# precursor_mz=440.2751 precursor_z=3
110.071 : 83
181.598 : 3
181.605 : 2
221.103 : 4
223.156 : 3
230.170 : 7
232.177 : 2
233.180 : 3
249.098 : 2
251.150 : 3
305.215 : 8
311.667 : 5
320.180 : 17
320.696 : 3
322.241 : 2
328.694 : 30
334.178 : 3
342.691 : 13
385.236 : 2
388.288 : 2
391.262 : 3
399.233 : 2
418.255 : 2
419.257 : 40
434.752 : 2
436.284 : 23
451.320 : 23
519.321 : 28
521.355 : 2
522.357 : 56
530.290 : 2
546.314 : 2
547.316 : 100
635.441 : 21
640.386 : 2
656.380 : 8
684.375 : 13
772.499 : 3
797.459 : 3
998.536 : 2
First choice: HVRGPHLAK(tmtpro)
Chance of being right: 70%
Annotation:
110.071 : 83 (immonium H)
181.598 : 3 (?)
181.605 : 2 (?)
221.103 : 4 (?)
223.156 : 3 (int HL-28)
230.170 : 7 (?)
232.177 : 2 (?)
233.180 : 3 (?)
249.098 : 2 (?)
251.150 : 3 (int HL)
305.215 : 8 (whole tag)
311.667 : 5 (?)
320.180 : 17 (?)
320.696 : 3 (?)
322.241 : 2 (?)
328.694 : 30 (?)
334.178 : 3 (b6-17^2)
342.691 : 13 (b6^2)
385.236 : 2 (?)
388.288 : 2 (?)
391.262 : 3 (?)
399.233 : 2 (b7^2)
418.255 : 2 (?)
419.257 : 40 (?)
434.752 : 2 (b8^2)
436.284 : 23 (?)
451.320 : 23 (y1)
519.321 : 28 (a5)
521.355 : 2 (?)
522.357 : 56 (y2)
530.290 : 2 (b5-17)
546.314 : 2 (?)
547.316 : 100 (b5)
635.441 : 21 (y3)
640.386 : 2 (?)
656.380 : 8 (a6)
684.375 : 13 (b6)
772.499 : 3 (y4)
797.459 : 3 (b7)
998.536 : 2 (?)

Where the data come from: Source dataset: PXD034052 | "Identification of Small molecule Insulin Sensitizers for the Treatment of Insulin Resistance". The sample originates from Mus musculus. The peptides result from digestion with trypsin. The instrument in this experiment was Orbitrap Eclipse; ions were fragmented by HCD.